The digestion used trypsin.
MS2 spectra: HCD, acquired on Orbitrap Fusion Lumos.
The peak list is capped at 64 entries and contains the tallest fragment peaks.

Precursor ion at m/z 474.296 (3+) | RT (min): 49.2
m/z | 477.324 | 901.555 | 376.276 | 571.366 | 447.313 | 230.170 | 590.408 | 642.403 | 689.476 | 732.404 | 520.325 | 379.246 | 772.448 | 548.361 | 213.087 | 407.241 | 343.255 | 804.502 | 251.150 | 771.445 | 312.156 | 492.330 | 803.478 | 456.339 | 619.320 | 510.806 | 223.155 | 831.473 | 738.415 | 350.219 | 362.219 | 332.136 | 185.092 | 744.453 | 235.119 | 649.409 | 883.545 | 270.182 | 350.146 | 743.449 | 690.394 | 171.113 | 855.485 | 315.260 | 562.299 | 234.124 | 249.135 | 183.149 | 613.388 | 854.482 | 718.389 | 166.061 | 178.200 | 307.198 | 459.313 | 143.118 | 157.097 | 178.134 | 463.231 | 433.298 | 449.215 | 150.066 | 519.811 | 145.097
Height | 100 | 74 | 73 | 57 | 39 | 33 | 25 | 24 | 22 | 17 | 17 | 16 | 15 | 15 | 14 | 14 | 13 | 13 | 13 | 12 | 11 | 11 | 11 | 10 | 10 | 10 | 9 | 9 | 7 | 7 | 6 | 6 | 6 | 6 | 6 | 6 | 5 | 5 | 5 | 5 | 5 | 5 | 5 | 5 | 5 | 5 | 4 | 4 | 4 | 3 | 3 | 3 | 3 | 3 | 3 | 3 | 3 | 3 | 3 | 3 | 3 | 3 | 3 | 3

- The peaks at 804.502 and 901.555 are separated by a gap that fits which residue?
  The peaks are 97.053 apart, matching proline (P) with residue mass 97.053.

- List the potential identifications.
  LGVLHPDVITK[TMT6plex] (confident)

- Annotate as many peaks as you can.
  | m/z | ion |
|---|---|
| 477.324 | y2 |
| 901.555 | y6 |
| 376.276 | y1 |
| 230.170 | intact tag |
| 590.408 | y3 |
| 689.476 | y4 |
| 732.404 | b7 |
| 520.325 | b5 |
| 213.087 | PD internal |
| 407.241 | GVLH internal |
| 804.502 | y5 |
| 251.150 | LH internal |
| 312.156 | PDV internal |
| 492.330 | a5 |
| 803.478 | a8 |
| 510.806 | y7-H2O²⁺ |
| 223.155 | LH-CO internal |
| 831.473 | b8 |
| 350.219 | VLH internal |
| 185.092 | PD-CO internal |
| 235.119 | HP internal |
| 883.545 | y6-H2O |
| 270.182 | b3 |
| 350.146 | HPD internal |
| 171.113 | b2 |
| 459.313 | y2-H2O |
| 143.118 | a2 |
| 157.097 | GV internal |
| 463.231 | LHPD internal |
| 449.215 | HPDV internal |
| 519.811 | y7²⁺ |

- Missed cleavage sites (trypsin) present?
  Missed sites: 0.